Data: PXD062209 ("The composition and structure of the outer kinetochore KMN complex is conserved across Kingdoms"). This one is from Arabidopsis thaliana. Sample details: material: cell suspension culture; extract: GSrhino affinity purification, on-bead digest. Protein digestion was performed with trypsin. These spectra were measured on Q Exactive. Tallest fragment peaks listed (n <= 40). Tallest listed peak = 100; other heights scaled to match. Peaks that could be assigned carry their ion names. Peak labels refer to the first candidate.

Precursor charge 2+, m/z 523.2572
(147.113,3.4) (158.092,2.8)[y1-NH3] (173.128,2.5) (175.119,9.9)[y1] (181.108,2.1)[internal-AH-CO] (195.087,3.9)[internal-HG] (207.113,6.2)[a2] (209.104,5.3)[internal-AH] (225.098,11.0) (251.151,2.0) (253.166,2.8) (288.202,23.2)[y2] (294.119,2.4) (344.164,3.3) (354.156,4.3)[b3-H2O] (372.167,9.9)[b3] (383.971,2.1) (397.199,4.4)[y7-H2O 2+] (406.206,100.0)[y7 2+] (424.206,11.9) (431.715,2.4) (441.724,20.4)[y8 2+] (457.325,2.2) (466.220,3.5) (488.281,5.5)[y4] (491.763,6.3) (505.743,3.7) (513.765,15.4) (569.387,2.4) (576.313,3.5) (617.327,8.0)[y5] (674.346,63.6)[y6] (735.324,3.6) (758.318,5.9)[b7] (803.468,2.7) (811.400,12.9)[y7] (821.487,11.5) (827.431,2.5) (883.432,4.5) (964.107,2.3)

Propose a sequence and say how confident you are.
YAHGEAELR, 99%

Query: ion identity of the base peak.
Assignment for m/z 406.206: y7 2+, i.e. the last 7 residues (HGEAELR), charge 2+.

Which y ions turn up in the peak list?
y1, y2, y4, y5, y6, y7 and y8.